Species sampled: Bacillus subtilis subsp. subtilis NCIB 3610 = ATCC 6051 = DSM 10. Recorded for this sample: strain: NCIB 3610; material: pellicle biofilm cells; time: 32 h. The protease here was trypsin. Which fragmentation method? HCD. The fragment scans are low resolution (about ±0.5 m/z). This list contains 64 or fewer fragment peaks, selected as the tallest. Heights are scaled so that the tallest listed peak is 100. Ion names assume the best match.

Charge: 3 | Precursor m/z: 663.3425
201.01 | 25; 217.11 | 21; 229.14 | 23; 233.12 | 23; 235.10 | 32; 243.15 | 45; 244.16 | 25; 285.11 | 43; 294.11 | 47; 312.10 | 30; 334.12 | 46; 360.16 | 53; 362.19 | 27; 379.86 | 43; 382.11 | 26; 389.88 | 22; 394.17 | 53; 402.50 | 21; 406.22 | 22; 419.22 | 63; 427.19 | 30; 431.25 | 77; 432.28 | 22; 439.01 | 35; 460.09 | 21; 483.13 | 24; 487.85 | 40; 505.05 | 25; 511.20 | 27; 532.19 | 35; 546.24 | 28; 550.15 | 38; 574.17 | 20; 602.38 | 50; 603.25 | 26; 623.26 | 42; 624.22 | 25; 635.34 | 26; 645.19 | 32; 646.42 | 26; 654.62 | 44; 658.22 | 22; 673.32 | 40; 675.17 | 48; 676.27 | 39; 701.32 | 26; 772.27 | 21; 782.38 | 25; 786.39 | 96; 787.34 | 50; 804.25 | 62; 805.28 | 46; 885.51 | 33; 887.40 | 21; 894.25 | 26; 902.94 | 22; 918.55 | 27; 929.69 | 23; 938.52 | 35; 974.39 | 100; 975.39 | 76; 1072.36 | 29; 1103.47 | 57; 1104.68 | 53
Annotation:
y2 +FK	294.11
y3 +H	431.25
y4 +N(deam)	546.24
y5 +E	675.17
y6 +E	804.25
y8 +GL	974.39
y8^2+	487.85
y9 +E	1103.47
y16^2+	902.94
b5	427.19
b7 +PV	623.26
b7^2+	312.10
b8 +Y	786.39
b9 +V	885.51
y5-NH3	658.22
y13-H2O^2+	772.27
y3 13C	432.28
b8 13C	787.34
y8 13C	975.39
Sequence: LAGGKPVYVEGLEEN(deam)HFK
ID confidence: 95%
Modified residues: deamidation on N15; Formula: C91H138N22O28; Calculated monoisotopic mass: 1987.0051 Da; Error: +0.3 ppm; Share of listed intensity explained: 38%; Bonds covered: 11 of 17; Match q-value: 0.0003; Measured neutral mass: 1987.006 Da; Order taken from the database: L1-A2, G3-K5, P6-V7, G11-L12, F17-K18